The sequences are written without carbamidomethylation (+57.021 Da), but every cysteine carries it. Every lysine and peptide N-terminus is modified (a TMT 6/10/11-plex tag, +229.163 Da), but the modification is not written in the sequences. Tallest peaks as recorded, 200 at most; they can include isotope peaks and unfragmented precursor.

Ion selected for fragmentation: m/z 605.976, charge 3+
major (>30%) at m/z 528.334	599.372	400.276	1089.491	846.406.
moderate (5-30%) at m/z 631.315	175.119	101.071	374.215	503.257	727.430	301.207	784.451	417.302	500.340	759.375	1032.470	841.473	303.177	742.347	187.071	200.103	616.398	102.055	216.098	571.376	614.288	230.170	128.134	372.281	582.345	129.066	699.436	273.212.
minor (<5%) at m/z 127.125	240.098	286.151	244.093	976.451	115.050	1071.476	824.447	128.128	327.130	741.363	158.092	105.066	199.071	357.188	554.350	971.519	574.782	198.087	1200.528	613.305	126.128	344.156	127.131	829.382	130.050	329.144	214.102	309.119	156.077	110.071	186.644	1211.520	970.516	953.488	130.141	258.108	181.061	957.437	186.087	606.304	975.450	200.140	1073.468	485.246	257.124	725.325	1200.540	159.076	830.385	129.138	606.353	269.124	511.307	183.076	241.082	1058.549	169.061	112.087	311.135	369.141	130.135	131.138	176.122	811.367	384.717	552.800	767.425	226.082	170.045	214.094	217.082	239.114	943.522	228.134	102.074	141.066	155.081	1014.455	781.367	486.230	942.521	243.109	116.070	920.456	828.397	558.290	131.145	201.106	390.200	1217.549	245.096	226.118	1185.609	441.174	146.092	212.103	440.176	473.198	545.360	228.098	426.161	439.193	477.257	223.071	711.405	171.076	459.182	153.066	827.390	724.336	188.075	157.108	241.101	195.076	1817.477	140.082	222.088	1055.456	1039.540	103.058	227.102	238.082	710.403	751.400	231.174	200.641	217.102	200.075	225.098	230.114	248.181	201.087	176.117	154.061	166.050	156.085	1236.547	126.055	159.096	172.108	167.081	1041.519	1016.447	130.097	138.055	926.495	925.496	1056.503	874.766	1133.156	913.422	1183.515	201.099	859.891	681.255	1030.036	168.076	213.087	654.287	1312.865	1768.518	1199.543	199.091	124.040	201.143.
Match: AVQAQGGESQQEAQR [high]
Modifications: only the fixed ones | Formula: C70[13C]4H123N24[15N]O28 | Calculated mass: 1814.9074 Da | Cleavages seen: 14 of 14 | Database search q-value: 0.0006 | From protein: Nuclear mitotic apparatus protein 1 (NUMA1, Q14980) | Position in protein: 1574-1588
Peak labels:
- imm. Q, 101.071
- imm. E, 102.055
- imm. Q 13C, 102.074
- imm. E 13C, 103.058
- imm. R-NH3, 112.087
- GG internal, 115.050
- reporter, 126.128
- reporter, 127.125
- reporter, 127.131
- reporter, 128.128
- reporter, 128.134
- reporter, 129.138
- reporter, 130.135
- reporter, 130.141
- reporter, 131.138
- reporter, 131.145
- y1-H2O, 157.108
- y1-NH3, 158.092
- GE-CO internal, 159.076
- y1-NH3 13C, 159.096
- GE-H2O internal, 169.061
- QA-CO internal, 172.108
- y1, 175.119
- y1 13C, 176.122
- EA-H2O internal, 183.076
- QG internal, 186.087
- GE internal, 187.071
- GE internal 13C, 188.075
- SQ-H2O internal, 198.087
- ES-H2O internal, 199.071
- SQ-H2O internal 13C, 199.091
- ES-H2O internal 13C, 200.075
- QA internal, 200.103
- VQ-CO internal, 200.140
- EA internal, 201.087
- SQ internal, 216.098
- ES internal, 217.082
- SQ internal 13C, 217.102
- GGE-H2O internal, 226.082
- VQ internal, 228.134
- QE-CO internal, 230.114
- cleaved tag, 230.170
- cleaved tag 13C, 231.174
- QE-H2O internal, 240.098
- QE-H2O internal 13C, 241.101
- QGG internal, 243.109
- GGE internal, 244.093
- GGE internal 13C, 245.096
- QQ internal, 257.124
- QE internal, 258.108
- a1, 273.212
- y2-NH3, 286.151
- b1, 301.207
- y2, 303.177
- QEA-H2O internal, 311.135
- QEA internal, 329.144
- SQQ internal, 344.156
- y3-NH3, 357.188
- a2, 372.281
- y3, 374.215
- b2, 400.276
- ESQQ internal, 473.198
- y4-H2O, 485.246
- y4-NH3, 486.230
- a3, 500.340
- y4, 503.257
- b3-NH3, 511.307
- b3, 528.334
- a4, 571.376
- b4-NH3, 582.345
- b4, 599.372
- y5-H2O, 613.305
- y5-NH3, 614.288
- y5, 631.315
- a5, 699.436
- b5-NH3, 710.403
- b5, 727.430
- y6-H2O, 741.363
- y6-NH3, 742.347
- y6, 759.375
- b6-NH3, 767.425
- b6, 784.451
- b7-NH3, 824.447
- y7-H2O, 828.397
- y7-NH3, 829.382
- y7-NH3 13C, 830.385
- b7, 841.473
- y7, 846.406
- a8, 942.521
- b8-NH3, 953.488
- y8-H2O, 957.437
- b8, 970.516
- y8, 975.450
- y9-H2O, 1014.455
- y9, 1032.470
- b9-H2O, 1039.540
- y10-H2O, 1071.476
- y10, 1089.491
- b10, 1185.609
- y11-H2O, 1199.543
- y11-NH3, 1200.528
- y11, 1217.549

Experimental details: Organism(s): Homo sapiens. Pilot study mapping proteome and phosphoproteome changes in Barrett's esophagus lesions versus paired adjacent normal squamous tissue and biopsies from non-Barrett's patients. Two cohorts of ten biopsies each (discovery, deeply fractionated; validation, shallow) were TMT-multiplexed, with phosphopeptide enrichment. Recorded for this sample: material: esophageal biopsy; multiplexed: Barrett's esophagus, paired adjacent normal and non-Barrett's control biopsies. Cleaved with trypsin. The instrument in this experiment was Q Exactive HF-X. The peak lists were processed by MaxQuant, which moves fragments of known charge to their 1+ m/z.